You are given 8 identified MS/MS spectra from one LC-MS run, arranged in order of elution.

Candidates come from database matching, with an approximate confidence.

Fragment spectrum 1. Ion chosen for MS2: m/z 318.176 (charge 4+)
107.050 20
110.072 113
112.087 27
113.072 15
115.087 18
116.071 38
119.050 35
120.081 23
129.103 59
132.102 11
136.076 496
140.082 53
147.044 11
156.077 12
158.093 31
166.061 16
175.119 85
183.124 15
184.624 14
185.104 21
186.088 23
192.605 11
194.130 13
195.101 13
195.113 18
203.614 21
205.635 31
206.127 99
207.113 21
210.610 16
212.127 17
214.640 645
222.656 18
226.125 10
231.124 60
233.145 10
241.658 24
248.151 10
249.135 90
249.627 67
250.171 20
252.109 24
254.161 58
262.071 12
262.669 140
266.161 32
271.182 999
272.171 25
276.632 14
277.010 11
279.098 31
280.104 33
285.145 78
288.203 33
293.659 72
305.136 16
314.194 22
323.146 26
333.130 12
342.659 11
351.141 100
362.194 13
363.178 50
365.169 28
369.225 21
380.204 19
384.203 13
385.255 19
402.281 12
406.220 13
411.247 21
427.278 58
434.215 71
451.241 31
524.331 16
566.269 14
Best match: KHNAYDPRRL
Confidence: confident
Matched peaks: 110.072 -> H immonium, 112.087 -> R-NH3 immonium, 132.102 -> y1, 136.076 -> Y immonium, 158.093 -> NA-CO internal, 186.088 -> NA internal, 222.656 -> y3++, 226.125 -> b4++, 248.151 -> b2-H2O, 249.135 -> b2-NH3, 252.109 -> HN internal, 254.161 -> PR internal, 262.669 -> y4-NH3++, 266.161 -> b2, 271.182 -> y4++, 279.098 -> YD internal, 288.203 -> y2, 323.146 -> HNA internal, 362.194 -> b3-H2O, 363.178 -> b3-NH3, 365.169 -> b6++, 380.204 -> b3, 427.278 -> y3-NH3, 434.215 -> b4-NH3, 451.241 -> b4, 524.331 -> y4-NH3

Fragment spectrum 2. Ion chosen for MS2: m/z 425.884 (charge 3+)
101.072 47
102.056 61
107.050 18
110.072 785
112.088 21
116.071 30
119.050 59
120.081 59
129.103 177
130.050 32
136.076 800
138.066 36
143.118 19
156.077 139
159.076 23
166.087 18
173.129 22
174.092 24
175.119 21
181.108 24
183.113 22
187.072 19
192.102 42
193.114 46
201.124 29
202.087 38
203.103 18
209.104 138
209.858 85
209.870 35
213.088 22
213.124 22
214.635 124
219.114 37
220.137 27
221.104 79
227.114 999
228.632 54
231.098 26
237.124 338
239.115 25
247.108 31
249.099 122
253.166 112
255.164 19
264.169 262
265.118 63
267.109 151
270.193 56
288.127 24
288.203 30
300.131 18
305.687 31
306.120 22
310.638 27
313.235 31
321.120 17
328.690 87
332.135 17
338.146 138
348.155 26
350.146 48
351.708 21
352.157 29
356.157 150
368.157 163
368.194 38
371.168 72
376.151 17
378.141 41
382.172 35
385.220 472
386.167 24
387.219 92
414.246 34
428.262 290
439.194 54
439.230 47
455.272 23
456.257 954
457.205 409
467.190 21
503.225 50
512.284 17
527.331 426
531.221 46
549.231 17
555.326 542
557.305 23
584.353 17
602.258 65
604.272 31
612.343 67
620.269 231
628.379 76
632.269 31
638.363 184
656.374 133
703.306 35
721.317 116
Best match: IRDAVTYTEHA
Confidence: confident
Matched peaks: 102.056 -> E immonium, 110.072 -> H immonium, 112.088 -> R-NH3 immonium, 136.076 -> Y immonium, 159.076 -> DA-CO internal, 173.129 -> VT-CO internal, 183.113 -> VT-H2O internal, 187.072 -> DA internal, 193.114 -> b3++, 201.124 -> VT internal, 203.103 -> TE-CO internal, 209.104 -> y2-H2O, 213.088 -> TE-H2O internal, 227.114 -> y2, 228.632 -> b4++, 231.098 -> TE internal, 237.124 -> TY-CO internal, 239.115 -> EH-CO internal, 247.108 -> TY-H2O internal, 249.099 -> EH-H2O internal, 253.166 -> b2-NH3, 265.118 -> TY internal, 267.109 -> EH internal, 270.193 -> b2, 310.638 -> y5++, 328.690 -> b6++, 338.146 -> y3-H2O, 350.146 -> TEH-H2O internal, 352.157 -> y6-H2O++, 356.157 -> y3, 368.157 -> TEH internal, 368.194 -> b3-NH3, 385.220 -> b3, 428.262 -> a4, 439.194 -> y4-H2O, 439.230 -> b4-NH3, 456.257 -> b4, 457.205 -> y4, 527.331 -> a5, 531.221 -> YTEH internal, 555.326 -> b5, 602.258 -> y5-H2O, 620.269 -> y5, 628.379 -> a6, 638.363 -> b6-H2O, 656.374 -> b6, 703.306 -> y6-H2O, 721.317 -> y6

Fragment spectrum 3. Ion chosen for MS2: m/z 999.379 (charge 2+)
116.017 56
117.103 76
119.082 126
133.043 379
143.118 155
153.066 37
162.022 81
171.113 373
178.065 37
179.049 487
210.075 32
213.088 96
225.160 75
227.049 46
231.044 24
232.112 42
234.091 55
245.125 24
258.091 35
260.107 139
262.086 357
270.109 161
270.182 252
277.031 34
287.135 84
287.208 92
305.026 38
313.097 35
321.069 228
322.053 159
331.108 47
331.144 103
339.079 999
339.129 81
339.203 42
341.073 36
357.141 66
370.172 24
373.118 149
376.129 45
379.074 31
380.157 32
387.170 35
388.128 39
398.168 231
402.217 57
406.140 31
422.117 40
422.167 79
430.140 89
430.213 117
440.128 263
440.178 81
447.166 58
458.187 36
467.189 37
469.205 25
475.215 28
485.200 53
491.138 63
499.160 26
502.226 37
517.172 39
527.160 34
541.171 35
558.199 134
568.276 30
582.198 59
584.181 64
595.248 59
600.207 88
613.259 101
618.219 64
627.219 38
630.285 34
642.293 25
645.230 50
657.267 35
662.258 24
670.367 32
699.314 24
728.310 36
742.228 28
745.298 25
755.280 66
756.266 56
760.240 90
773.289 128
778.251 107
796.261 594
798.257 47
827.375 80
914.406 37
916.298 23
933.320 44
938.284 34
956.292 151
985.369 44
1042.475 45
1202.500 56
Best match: AVVC[+57.0215]PDGQSQC[+57.0215]PDGSTC[+57.0215]C[+57.0215]
Confidence: confident
Matched peaks: 133.043 -> C(cam) immonium, 143.118 -> a2, 171.113 -> b2, 179.049 -> y1, 213.088 -> PD internal, 232.112 -> VC[+57.0215]-CO internal, 234.091 -> TC[+57.0215]-CO internal, 258.091 -> C[+57.0215]P internal, 260.107 -> VC[+57.0215] internal, 262.086 -> TC[+57.0215] internal, 270.109 -> PDG internal, 270.182 -> b3, 321.069 -> y2-H2O, 339.079 -> y2, 357.141 -> PDGS internal, 373.118 -> C[+57.0215]PD internal, 376.129 -> SQC[+57.0215] internal, 398.168 -> PDGQ internal, 402.217 -> a4, 406.140 -> GSTC[+57.0215] internal, 422.117 -> y3-H2O, 430.140 -> C[+57.0215]PDG internal, 430.213 -> b4, 440.128 -> y3, 458.187 -> PDGST internal, 485.200 -> PDGQS internal, 527.160 -> y4, 584.181 -> y5, 613.259 -> PDGQSQ internal, 618.219 -> PDGSTC[+57.0215] internal, 642.293 -> b6, 699.314 -> b7, 778.251 -> y7-H2O, 796.261 -> y7, 827.375 -> b8, 914.406 -> b9, 938.284 -> y8-H2O, 956.292 -> y8, 1202.500 -> b11

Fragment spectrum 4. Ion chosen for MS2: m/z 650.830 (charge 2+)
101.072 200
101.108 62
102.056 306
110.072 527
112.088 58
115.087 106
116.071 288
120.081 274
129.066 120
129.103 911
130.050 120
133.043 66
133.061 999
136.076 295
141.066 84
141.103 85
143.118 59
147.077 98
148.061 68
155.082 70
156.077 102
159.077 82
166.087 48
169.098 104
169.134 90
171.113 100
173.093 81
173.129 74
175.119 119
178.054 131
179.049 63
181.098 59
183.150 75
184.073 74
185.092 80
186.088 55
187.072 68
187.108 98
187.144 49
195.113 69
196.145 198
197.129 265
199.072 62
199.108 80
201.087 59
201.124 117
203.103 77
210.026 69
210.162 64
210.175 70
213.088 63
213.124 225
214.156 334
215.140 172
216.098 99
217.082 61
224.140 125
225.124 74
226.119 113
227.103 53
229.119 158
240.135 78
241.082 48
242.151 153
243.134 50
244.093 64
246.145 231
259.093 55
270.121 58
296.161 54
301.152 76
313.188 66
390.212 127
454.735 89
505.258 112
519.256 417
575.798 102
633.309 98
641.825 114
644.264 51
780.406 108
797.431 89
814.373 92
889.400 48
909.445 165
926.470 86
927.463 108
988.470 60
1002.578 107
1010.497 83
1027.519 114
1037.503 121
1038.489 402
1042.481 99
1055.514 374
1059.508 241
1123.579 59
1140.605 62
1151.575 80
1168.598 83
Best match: QLAVRNDEELN
Confidence: confident
Matched peaks: 101.072 -> a1, 102.056 -> E immonium, 112.088 -> R-NH3 immonium, 133.061 -> y1, 214.156 -> a2, 224.140 -> b2-H2O, 225.124 -> b2-NH3, 229.119 -> y2-NH3, 242.151 -> b2, 246.145 -> y2, 296.161 -> b3-NH3, 313.188 -> b3, 390.212 -> b7-H2O++, 454.735 -> b8-H2O++, 519.256 -> b9-H2O++, 575.798 -> b10-H2O++, 641.825 -> prec-H2O++, 780.406 -> b7-NH3, 797.431 -> b7, 889.400 -> y7, 909.445 -> b8-NH3, 926.470 -> b8, 988.470 -> y8, 1027.519 -> a9, 1037.503 -> b9-H2O, 1038.489 -> b9-NH3, 1042.481 -> y9-NH3, 1055.514 -> b9, 1059.508 -> y9, 1140.605 -> a10, 1151.575 -> b10-NH3, 1168.598 -> b10

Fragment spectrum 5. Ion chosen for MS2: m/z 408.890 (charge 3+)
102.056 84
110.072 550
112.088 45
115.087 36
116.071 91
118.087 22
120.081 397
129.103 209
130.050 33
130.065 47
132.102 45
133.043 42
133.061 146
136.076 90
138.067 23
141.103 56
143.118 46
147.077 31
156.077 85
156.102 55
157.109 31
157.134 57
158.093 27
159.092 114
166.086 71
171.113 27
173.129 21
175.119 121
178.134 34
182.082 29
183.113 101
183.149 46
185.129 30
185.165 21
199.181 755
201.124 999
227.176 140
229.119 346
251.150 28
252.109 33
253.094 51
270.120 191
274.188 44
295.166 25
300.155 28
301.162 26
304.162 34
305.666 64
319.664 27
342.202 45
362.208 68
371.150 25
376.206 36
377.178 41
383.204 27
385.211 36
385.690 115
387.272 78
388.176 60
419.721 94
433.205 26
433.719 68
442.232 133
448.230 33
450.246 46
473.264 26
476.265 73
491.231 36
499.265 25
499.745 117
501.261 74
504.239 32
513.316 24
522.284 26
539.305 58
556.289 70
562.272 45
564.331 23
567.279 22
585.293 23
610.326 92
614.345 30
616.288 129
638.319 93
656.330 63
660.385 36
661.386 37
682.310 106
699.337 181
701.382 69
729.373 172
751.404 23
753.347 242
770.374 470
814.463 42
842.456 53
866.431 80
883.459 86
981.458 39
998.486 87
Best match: ILDIAC[+57.0215]RIHN
Confidence: confident
Matched peaks: 110.072 -> H immonium, 112.088 -> R-NH3 immonium, 133.043 -> C(cam) immonium, 133.061 -> y1, 157.134 -> IA-CO internal, 185.129 -> IA internal, 199.181 -> a2, 201.124 -> LD-CO internal, 227.176 -> b2, 229.119 -> LD internal, 251.150 -> IH internal, 252.109 -> y2-H2O, 253.094 -> y2-NH3, 270.120 -> y2, 300.155 -> DIA internal, 342.202 -> b3, 377.178 -> y6-NH3++, 383.204 -> y3, 385.690 -> y6++, 388.176 -> AC[+57.0215]R internal, 433.719 -> y7-NH3++, 442.232 -> y7++, 491.231 -> y8-NH3++, 499.745 -> y8++, 501.261 -> IAC[+57.0215]R internal, 522.284 -> y4-NH3, 539.305 -> y4, 556.289 -> y9++, 567.279 -> C[+57.0215]RIH internal, 682.310 -> y5-NH3, 699.337 -> y5, 753.347 -> y6-NH3, 770.374 -> y6, 814.463 -> a7, 842.456 -> b7, 866.431 -> y7-NH3, 883.459 -> y7, 981.458 -> y8-NH3, 998.486 -> y8

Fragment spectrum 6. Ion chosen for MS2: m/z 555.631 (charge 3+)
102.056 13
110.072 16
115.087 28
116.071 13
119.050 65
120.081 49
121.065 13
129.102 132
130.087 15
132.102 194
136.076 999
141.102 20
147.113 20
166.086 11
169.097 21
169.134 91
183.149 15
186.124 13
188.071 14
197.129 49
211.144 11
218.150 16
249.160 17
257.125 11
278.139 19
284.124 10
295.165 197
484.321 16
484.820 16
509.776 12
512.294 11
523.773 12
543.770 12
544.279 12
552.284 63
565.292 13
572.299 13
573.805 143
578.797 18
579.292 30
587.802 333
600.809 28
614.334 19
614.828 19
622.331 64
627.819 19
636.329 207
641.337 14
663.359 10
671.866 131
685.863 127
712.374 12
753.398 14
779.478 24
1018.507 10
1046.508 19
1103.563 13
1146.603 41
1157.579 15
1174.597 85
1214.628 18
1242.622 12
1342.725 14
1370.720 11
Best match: KGNYAERVGAGAPVYL
Confidence: fairly confident
Matched peaks: 102.056 -> E immonium, 132.102 -> y1, 136.076 -> Y immonium, 169.097 -> b2-NH3, 169.134 -> PV-CO internal, 186.124 -> b2, 197.129 -> PV internal, 257.125 -> GAGA internal, 295.165 -> y2, 523.773 -> b10++, 543.770 -> b11-NH3++, 552.284 -> b11++, 578.797 -> b12-H2O++, 579.292 -> b12-NH3++, 587.802 -> b12++, 627.819 -> b13-NH3++, 636.329 -> b13++, 685.863 -> b14++, 1103.563 -> b11, 1146.603 -> a12, 1157.579 -> b12-NH3, 1174.597 -> b12, 1342.725 -> a14, 1370.720 -> b14

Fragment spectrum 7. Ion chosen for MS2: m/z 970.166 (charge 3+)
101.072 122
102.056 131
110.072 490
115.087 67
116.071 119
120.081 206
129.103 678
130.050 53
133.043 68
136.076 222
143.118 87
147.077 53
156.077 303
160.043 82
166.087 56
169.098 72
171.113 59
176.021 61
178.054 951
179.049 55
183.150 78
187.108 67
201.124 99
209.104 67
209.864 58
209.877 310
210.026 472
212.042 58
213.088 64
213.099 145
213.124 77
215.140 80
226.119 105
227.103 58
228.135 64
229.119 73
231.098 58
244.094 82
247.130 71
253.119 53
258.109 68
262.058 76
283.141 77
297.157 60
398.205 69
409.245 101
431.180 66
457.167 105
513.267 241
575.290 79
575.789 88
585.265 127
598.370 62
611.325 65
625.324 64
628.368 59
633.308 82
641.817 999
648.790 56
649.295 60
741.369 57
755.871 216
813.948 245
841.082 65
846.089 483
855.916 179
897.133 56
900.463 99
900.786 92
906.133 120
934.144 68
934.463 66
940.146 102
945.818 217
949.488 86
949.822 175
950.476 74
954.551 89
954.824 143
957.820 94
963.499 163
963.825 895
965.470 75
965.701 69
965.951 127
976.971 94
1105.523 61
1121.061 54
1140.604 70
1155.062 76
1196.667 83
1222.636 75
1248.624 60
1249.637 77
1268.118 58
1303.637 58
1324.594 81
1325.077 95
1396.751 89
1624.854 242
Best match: KLEARVQELEAELDQEQRRHQETA selected as M+2
Confidence: fairly confident
Matched peaks: 101.072 -> Q immonium, 102.056 -> E immonium, 110.072 -> H immonium, 213.124 -> b4-NH3++, 431.180 -> y4-NH3, 513.267 -> y8++, 585.265 -> y5, 598.370 -> b5, 633.308 -> y10-NH3++, 641.817 -> y10++, 741.369 -> y6, 755.871 -> y12++, 846.089 -> y21+++, 855.916 -> y14++, 954.551 -> b8, 963.499 -> prec-H2O+++, 963.825 -> prec-NH3+++, 976.971 -> y16++, 1105.523 -> y18++, 1155.062 -> y19++, 1196.667 -> b10, 1396.751 -> b12, 1624.854 -> b14

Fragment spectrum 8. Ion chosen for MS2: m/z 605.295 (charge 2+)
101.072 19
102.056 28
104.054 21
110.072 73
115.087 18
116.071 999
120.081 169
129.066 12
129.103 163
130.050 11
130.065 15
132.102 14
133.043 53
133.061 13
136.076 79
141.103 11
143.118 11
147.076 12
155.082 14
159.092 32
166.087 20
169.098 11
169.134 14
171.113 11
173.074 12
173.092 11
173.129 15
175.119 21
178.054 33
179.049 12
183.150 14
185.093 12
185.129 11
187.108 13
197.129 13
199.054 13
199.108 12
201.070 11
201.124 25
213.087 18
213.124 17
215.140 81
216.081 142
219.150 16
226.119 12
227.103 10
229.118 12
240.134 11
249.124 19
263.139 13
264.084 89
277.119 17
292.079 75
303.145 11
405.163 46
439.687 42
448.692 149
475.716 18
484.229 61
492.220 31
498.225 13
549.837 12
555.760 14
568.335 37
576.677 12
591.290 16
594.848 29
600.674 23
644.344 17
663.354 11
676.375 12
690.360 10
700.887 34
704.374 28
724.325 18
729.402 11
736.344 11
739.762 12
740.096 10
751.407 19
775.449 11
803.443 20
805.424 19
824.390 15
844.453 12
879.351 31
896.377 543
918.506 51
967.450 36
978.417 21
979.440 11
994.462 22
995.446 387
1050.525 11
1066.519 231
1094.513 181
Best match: C[+57.0215]MLYRGDVVP
Confidence: confident
Matched peaks: 104.054 -> M immonium, 116.071 -> y1, 133.043 -> a1, 136.076 -> Y immonium, 197.129 -> y2-H2O, 215.140 -> y2, 264.084 -> a2, 292.079 -> b2, 405.163 -> b3, 439.687 -> b7-H2O++, 448.692 -> b7++, 492.220 -> YRGD internal, 498.225 -> b8++, 724.325 -> b5, 805.424 -> y7, 879.351 -> b7-NH3, 896.377 -> b7, 918.506 -> y8, 967.450 -> a8, 978.417 -> b8-NH3, 995.446 -> b8, 1066.519 -> a9, 1094.513 -> b9

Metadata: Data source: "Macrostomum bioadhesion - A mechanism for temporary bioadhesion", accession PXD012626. Material from Macrostomum lignano was analysed. Conditions of this sample: strain: DV1; material: tail tissue; extract: deglycosylated. Proteolysis: Lys-N. Setup: Q Exactive, HCD.